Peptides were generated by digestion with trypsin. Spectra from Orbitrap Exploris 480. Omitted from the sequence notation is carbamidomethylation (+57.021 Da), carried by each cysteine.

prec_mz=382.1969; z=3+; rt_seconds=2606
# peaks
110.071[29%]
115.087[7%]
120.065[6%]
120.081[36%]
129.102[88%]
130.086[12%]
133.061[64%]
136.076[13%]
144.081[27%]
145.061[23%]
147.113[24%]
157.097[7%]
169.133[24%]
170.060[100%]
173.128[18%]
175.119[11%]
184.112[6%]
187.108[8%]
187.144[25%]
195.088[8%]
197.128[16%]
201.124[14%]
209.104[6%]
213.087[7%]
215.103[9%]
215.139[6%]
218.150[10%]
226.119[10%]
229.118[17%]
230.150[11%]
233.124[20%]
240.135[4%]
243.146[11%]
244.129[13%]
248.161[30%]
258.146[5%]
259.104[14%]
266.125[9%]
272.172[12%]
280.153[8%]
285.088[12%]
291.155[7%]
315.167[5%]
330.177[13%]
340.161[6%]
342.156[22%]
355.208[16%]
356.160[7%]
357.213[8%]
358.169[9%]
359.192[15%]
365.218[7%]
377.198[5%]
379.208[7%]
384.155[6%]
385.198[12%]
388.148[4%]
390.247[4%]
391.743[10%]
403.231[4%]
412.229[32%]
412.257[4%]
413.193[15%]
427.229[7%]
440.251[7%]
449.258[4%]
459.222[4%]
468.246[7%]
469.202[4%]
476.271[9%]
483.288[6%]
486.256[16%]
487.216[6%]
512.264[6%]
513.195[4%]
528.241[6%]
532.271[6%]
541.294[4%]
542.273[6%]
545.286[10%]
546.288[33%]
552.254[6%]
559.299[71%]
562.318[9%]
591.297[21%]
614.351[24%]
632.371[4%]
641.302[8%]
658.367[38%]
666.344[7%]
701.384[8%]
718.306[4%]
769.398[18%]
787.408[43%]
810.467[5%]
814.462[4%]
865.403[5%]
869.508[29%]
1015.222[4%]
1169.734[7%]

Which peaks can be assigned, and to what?
147.113  y1 +K
218.150  y2 +A
355.208  y3 +H
412.229  y4 +G
559.299  y5 +F
280.153  y5^2
658.367  y6 +V
787.408  y7 +E
145.061  b2 +SG
259.104  b4 +GG
358.169  b5 +V
487.216  b6 +E
129.102  y1-18
130.086  y1-17
201.124  y2-17
542.273  y5-17
769.398  y7-18
385.198  y7-18^2
340.161  b5-18
469.202  b6-18
330.177  a5
459.222  a6
266.125  int(GHA)
342.156  int(FGH)
413.193  int(FGHA)
110.071  imm(H)
120.081  imm(F)

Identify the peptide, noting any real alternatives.
SGGGVEVFGHAK
Reliability: 0.99

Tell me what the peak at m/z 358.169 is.
m/z 358.169 is identified as b5, representing the first 5 residues (SGGGV), charge 1+.

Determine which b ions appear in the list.
b2, b4, b5 and b6.

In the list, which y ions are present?
y1, y2, y3, y4, y5, y6 and y7.

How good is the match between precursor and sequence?
Calculated m/z: 382.1964; error: +1.4 ppm.